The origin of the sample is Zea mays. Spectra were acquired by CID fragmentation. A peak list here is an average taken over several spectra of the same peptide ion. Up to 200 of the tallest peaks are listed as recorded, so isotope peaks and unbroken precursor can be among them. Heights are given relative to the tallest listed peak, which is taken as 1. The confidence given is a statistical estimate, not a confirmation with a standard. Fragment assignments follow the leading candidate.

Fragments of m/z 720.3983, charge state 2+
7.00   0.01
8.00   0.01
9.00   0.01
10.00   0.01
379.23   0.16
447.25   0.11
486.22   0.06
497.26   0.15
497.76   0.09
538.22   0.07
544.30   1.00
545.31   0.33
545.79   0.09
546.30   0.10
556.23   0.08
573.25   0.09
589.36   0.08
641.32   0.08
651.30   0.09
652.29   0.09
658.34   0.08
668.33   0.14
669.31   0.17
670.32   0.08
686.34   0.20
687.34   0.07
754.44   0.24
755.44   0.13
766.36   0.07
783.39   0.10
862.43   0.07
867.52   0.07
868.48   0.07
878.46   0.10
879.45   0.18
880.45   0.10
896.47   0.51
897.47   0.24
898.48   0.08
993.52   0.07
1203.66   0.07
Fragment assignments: y5 (544.30), b9 (896.47), y5 iso1 (545.31), b9 iso1 (897.47), y7 (754.44), b7 (686.34), b9-NH3 (879.45), b7-NH3 (669.31), internal PPLA (379.23), b7-H2O (668.33), y7 iso1 (755.44), y4 (447.25), b9-H2O (878.46), b8 (783.39), y5 iso2 (546.30), b9-NH3 iso1 (880.45), b6 (573.25), b9 iso2 (898.48), a7 (658.34), b6-NH3 (556.23), internal PLPPLA (589.36), b7-NH3 iso1 (670.32), b7 iso1 (687.34), b10 (993.52), y8 (867.52), a9 (868.48), b12 (1203.66), b8-NH3 (766.36), b5 (486.22)
Proposed peptides:
* SGLNNSLPLPPLAF (confident)
Stretches of unproven order: S1-N5, P11-L12, A13-F14